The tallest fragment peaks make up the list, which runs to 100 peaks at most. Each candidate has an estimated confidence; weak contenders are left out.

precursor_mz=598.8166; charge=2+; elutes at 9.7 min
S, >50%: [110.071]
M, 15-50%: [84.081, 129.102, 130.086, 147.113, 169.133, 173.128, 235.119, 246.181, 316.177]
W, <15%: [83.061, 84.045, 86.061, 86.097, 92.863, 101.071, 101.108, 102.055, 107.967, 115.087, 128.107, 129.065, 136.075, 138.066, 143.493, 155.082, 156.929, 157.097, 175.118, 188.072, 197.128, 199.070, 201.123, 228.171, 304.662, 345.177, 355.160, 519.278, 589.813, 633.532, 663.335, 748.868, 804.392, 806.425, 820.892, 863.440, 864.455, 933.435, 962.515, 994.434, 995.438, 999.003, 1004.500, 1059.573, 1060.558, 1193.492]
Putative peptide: HPVGSTVSGEVK
Match confidence: 99%
Precursor mass error: -0.9 ppm; Intensity explained: 82%; Backbone bonds with an ion: 7 of 11; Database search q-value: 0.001; Residues whose order the peaks leave open: S5-V7, S8-E10
Fragment ions:
m/z 147.113: y_1 +K
m/z 246.181: y_2 +V
m/z 519.278: y_5 +SGE
m/z 806.425: y_8 +STV
m/z 863.440: y_9 +G
m/z 962.515: y_10 +V
m/z 1059.573: y_11 +P
m/z 235.119: b_2 +HP
m/z 129.102: y_1-18
m/z 130.086: y_1-17
m/z 228.171: y_2-18
m/z 316.177: b_3-18
m/z 933.435: b_10-18
m/z 589.813: prec-18(2+)
m/z 157.097: int VG
m/z 169.133: int PV-28
m/z 173.128: int TV-28
m/z 197.128: int PV
m/z 201.123: int TV
m/z 345.177: int VGST
m/z 84.045: imm(E-18)
m/z 84.081: imm(K-17)
m/z 101.108: imm(K)
m/z 102.055: imm(E)
m/z 110.071: imm(H)

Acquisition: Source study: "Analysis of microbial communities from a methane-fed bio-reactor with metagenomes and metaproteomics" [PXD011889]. Urea lysis with sonication, reduction/alkylation, two-step trypsin digestion, high-pH reverse-phase fractionation pooled into four fractions; nanoLC (EASY-nLC 1000) C18 gradient, NSI, Q Exactive Plus data-dependent MS/MS (top 20). Sample details: organism: bioreactor microbial community (Methylocystis, Pseudoxanthomonas, Meiothermus); treatment: methane with selenate as electron acceptor. The digestion used trypsin. Fragmentation by HCD; spectra measured on Q Exactive Plus.